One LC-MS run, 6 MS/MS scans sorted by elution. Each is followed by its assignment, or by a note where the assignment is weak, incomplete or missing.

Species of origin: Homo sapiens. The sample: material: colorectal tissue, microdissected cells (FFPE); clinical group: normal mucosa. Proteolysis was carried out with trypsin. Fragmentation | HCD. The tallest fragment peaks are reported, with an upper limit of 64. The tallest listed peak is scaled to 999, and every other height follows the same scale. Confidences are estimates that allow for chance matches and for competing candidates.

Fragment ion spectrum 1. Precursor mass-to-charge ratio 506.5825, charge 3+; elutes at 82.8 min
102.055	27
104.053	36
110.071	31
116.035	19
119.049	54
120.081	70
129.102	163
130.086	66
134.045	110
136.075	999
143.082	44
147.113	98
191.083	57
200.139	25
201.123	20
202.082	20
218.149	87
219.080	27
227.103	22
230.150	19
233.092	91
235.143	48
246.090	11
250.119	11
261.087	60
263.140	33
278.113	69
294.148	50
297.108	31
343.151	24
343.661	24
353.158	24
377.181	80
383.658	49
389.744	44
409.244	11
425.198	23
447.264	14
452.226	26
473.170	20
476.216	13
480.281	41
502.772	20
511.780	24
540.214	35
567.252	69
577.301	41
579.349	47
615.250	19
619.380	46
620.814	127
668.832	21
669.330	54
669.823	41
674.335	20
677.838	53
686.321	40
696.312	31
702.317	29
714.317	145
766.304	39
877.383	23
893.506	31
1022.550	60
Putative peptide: YNSMEDAKVYVAK
Probability: 99%
Mods: none
Monoisotopic mass: 1516.7232 Da
Precursor error: +1.6 ppm
Source protein: Thioredoxin domain-containing protein 5 (TXNDC5, Q8NBS9)
Taxon: Homo sapiens
Observed mass: 1516.726 Da
Annotated peaks: 102.06 -> imm E | 104.05 -> imm M | 129.10 -> y1-H2O+ | 130.09 -> y1-NH3+ | 136.08 -> imm Y | 147.11 -> y1+ | 191.08 -> int(SM-CO) | 200.14 -> y2-H2O+ | 201.12 -> y2-NH3+ | 202.08 -> int(NS) | 218.15 -> y2+ | 219.08 -> int(SM) | 235.14 -> int(VY-CO) | 250.12 -> a2+ | 261.09 -> b2-NH3+ | 263.14 -> int(VY) | 278.11 -> b2+ | 389.74 -> y7++ | 452.23 -> y12+++ | 480.28 -> y4+ | 502.77 -> y9-H2O++ | 511.78 -> y9++ | 577.30 -> y10++ | 579.35 -> y5+ | 620.81 -> y11++ | 668.83 -> y12-H2O++ | 669.33 -> y12-NH3++ | 677.84 -> y12++ | 686.32 -> b12++ | 893.51 -> y8+ | 1022.55 -> y9+

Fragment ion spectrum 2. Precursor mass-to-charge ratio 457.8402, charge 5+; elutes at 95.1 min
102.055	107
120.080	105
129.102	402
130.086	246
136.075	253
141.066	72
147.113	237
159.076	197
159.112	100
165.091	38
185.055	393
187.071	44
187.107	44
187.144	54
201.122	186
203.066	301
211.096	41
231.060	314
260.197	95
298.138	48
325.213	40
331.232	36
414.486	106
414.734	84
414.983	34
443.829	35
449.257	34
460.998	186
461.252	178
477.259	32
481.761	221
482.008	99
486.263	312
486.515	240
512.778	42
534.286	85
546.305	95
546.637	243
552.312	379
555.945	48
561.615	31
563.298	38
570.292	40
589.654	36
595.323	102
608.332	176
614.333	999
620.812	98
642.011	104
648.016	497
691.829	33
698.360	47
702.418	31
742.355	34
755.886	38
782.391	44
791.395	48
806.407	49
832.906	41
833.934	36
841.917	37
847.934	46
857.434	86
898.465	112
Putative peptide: DDITGEPLIRRSDDNEKALK
Probability: 90%
Mods: none
Monoisotopic mass: 2284.1659 Da
Precursor error: -0.6 ppm
Source protein: Adenylate kinase 2, mitochondrial (AK2, P54819)
Taxon: Homo sapiens
Observed mass: 2284.165 Da
Annotated peaks: 102.06 -> imm E | 129.10 -> y1-H2O+ | 130.09 -> y1-NH3+ | 147.11 -> y1+ | 203.07 -> a2+ | 231.06 -> b2+ | 260.20 -> y2+ | 331.23 -> y3+ | 552.31 -> y14+++ | 595.32 -> y15+++ | 614.33 -> y16+++ | 648.02 -> y17+++ | 702.42 -> y6+

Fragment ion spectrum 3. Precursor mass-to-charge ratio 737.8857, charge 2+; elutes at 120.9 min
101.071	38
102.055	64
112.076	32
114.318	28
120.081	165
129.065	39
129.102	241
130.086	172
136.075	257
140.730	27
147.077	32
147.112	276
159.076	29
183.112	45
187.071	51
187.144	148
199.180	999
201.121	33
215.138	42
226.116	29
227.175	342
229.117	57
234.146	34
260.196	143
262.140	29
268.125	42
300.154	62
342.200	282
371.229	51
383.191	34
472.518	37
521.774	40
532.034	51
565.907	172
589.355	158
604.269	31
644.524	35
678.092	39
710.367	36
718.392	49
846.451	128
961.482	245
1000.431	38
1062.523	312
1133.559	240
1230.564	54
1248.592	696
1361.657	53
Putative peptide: ILDATDQESLELK
Probability: 99%
Mods: none
Monoisotopic mass: 1473.7563 Da
Precursor error: +0.4 ppm
Source protein: Dyslexia-associated protein KIAA0319-like protein (KIAA0319L, Q8IZA0)
Taxon: Homo sapiens
Observed mass: 1473.757 Da
Annotated peaks: 101.07 -> imm Q | 102.06 -> imm E | 129.10 -> y1-H2O+ | 130.09 -> y1-NH3+ | 147.11 -> y1+ | 159.08 -> int(DA-CO) | 183.11 -> int(SL-H2O) | 187.07 -> int(DA) | 199.18 -> a2+ | 201.12 -> int(SL) | 227.18 -> b2+ | 229.12 -> int(LD) | 260.20 -> y2+ | 300.15 -> int(LDA) | 342.20 -> b3+ | 371.23 -> y3-H2O+ | 589.36 -> y5+ | 718.39 -> y6+ | 846.45 -> y7+ | 961.48 -> y8+ | 1062.52 -> y9+ | 1133.56 -> y10+ | 1230.56 -> y11-H2O+ | 1248.59 -> y11+ | 1361.66 -> y12+

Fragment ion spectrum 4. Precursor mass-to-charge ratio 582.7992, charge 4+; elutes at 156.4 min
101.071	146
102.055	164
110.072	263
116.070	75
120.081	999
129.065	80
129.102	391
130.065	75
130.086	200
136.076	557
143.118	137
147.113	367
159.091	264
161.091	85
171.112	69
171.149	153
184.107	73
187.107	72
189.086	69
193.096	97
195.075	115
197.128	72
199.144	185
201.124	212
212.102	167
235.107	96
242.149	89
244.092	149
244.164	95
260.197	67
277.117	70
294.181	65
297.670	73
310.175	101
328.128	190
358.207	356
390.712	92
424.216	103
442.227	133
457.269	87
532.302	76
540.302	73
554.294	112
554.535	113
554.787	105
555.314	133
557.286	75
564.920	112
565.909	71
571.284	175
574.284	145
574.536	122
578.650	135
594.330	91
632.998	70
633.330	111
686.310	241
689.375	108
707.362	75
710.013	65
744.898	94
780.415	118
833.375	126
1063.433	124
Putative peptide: NPGYYDIQAKDLGIWHVPNK
Probability: 99%
Mods: none
Monoisotopic mass: 2327.1699 Da
Precursor error: -0.9 ppm
Observed mass: 2327.168 Da
Annotated peaks: 101.07 -> imm Q | 110.07 -> imm H | 129.10 -> y1-H2O+ | 130.09 -> y1-NH3+ | 136.08 -> imm Y | 147.11 -> y1+ | 159.09 -> imm W | 184.11 -> a2+ | 195.08 -> b2-NH3+ | 212.10 -> b2+ | 297.67 -> y5++ | 358.21 -> y3+ | 390.71 -> y6++ | 457.27 -> y4+ | 532.30 -> y9++ | 540.30 -> y14+++ | 578.65 -> y15+++ | 594.33 -> y5+ | 633.00 -> y16+++ | 633.33 -> y16+++ iso1 | 689.38 -> y12++ | 744.90 -> y13-NH3++ | 780.42 -> y6+
Likely interfering peptide: VVENLQDDFDFNYK, 3+, precursor 582.61. Ions: 199.14 -> b2+ | 310.18 -> y2+ | 424.22 -> y3+ | 442.23 -> b4+ | 555.31 -> b5+ | 571.28 -> y4+ | 686.31 -> y5+ | 833.38 -> y6+ | 1063.43 -> y8+

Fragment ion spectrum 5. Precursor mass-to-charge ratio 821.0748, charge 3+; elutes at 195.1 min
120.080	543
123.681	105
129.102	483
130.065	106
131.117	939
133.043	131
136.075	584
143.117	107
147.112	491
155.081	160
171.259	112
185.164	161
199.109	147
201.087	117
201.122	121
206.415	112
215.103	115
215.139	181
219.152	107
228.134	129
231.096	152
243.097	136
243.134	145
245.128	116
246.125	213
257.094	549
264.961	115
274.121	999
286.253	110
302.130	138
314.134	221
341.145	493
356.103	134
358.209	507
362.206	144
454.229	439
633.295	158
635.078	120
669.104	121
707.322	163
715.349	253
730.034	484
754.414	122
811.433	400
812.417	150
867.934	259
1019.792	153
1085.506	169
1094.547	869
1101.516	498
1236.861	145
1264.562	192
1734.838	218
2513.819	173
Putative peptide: LC(cam)PGGQ(deam)LPFLLYGTEVHTDTNK
Probability: 90%
Mods: carbamidomethylation on C2 and deamidation on Q6
Monoisotopic mass: 2460.1995 Da
Precursor error: +1.2 ppm
Source protein: Chloride intracellular channel protein 1 (CLIC1, O00299)
Taxon: Homo sapiens
Observed mass: 2460.203 Da
Annotated peaks: 120.08 -> imm F | 129.10 -> y1-H2O+ | 133.04 -> imm C(cam) | 136.08 -> imm Y | 147.11 -> y1+ | 246.13 -> a2+ | 274.12 -> b2+ | 341.15 -> int(PGGQ(deam)) | 358.21 -> int(LPF) | 362.21 -> y3+ | 454.23 -> int(PGGQ(deam)L) | 730.03 -> y20+++ | 867.93 -> y15++ | 1094.55 -> y20++ | 1101.52 -> y10+ | 1264.56 -> y11+ | 1734.84 -> y15+

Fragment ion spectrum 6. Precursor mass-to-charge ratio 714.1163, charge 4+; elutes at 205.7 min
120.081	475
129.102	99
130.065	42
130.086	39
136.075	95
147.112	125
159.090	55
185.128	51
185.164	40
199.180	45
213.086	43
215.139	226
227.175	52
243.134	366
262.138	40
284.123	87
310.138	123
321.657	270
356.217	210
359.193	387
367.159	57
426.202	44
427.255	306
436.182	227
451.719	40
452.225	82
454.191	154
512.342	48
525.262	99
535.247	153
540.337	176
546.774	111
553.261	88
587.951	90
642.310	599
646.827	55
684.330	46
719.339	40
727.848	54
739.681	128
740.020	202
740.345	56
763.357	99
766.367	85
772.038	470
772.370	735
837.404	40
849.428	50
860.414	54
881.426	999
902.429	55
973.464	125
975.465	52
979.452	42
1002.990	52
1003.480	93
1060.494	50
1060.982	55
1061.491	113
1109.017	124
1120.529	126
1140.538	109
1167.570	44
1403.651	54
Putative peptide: IEILAPPN(deam)GSVPGDRITFDAFPGEPDK
Probability: 80%
Other contenders: IEILAPPNGSVPGDRITFDAFPGEPDK selected as M+1, 10%
The 1 Da shift has two readings: isotope or deamidation.
Source protein: Aminoacyl tRNA synthase complex-interacting multifunctional protein 1 (AIMP1, Q12904)
Taxon: Homo sapiens
Observed mass: 2852.436 Da
Annotated peaks (best match): 120.08 -> imm F | 129.10 -> y1-H2O+ | 130.09 -> y1-NH3+ | 147.11 -> y1+ | 185.13 -> int(LA) | 199.18 -> int(IL-CO) | 213.09 -> int(PN(deam)) | 215.14 -> a2+ | 227.18 -> int(IL) | 243.13 -> b2+ | 262.14 -> y2+ | 284.12 -> int(PGE) | 310.14 -> int(PPN(deam)) | 321.66 -> y6++ | 356.22 -> b3+ | 359.19 -> y3+ | 367.16 -> int(PPN(deam)G) | 427.26 -> int(EILA) | 454.19 -> int(PPN(deam)GS) | 512.34 -> a5+ | 540.34 -> b5+ | 553.26 -> int(PPN(deam)GSV) | 587.95 -> y16+++ | 642.31 -> y6+ | 739.68 -> y21+++ | 740.02 -> y21+++ iso1 | 772.04 -> y22+++ | 772.37 -> y22+++ iso1 | 860.41 -> y8+ | 881.43 -> y16++ | 1002.99 -> y19++ | 1060.49 -> y20++ | 1109.02 -> y21++